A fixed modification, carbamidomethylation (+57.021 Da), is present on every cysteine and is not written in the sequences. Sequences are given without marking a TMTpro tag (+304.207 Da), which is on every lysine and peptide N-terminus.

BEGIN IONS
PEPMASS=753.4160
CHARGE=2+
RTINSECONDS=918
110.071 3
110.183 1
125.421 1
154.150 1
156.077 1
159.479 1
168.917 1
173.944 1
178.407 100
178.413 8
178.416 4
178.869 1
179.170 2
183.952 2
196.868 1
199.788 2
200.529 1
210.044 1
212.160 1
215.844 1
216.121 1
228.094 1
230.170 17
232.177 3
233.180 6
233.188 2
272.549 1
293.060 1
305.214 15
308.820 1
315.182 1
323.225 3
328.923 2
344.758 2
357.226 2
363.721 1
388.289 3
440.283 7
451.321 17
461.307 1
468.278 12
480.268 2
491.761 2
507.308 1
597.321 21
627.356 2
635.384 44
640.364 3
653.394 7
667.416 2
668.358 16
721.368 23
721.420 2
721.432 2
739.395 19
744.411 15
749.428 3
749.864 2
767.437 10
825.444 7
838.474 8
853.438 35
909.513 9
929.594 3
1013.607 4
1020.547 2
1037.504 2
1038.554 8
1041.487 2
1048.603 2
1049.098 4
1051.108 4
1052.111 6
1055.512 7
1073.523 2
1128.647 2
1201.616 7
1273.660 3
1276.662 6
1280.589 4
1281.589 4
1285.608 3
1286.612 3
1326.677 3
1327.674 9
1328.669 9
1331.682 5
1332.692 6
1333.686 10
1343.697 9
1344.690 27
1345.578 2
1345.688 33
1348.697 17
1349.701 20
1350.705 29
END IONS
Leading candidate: YEAANW[Oxidation]K (0.90)
PTMs: oxidation on W6
Protein's organism: Homo sapiens
Stretches of unproven order: none
Identified fragments: 305.21: intact tag | 440.28: a1 | 451.32: y1 | 468.28: b1 | 597.32: b2 | 635.38: y2-H2O | 640.36: a3 | 653.39: y2 | 668.36: b3 | 739.40: b4 | 744.41: prec-H2O 2+ | 749.43: y3-H2O | 767.44: y3 | 825.44: a5 | 838.47: y4 | 853.44: b5 | 909.51: y5 | 1020.55: y6-H2O | 1037.50: b6-H2O | 1038.55: y6 | 1055.51: b6

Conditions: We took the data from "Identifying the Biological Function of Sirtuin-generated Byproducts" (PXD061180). This one is from Homo sapiens. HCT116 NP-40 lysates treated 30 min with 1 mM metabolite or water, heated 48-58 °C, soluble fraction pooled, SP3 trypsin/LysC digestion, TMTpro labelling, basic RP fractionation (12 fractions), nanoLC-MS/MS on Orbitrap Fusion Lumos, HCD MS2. Conditions of this sample: strain: HCT116; material: cell lysate; extract: soluble fraction after 48-58 °C heat gradient; multiplexed treatments: water control, O-acetyl-ADP-ribose, ADP-ribose, nicotinamide, NAD, AMP (1 mM each). Enzymatic digestion was performed using trypsin. Fragment spectra were generated by HCD and measured on Orbitrap Fusion Lumos.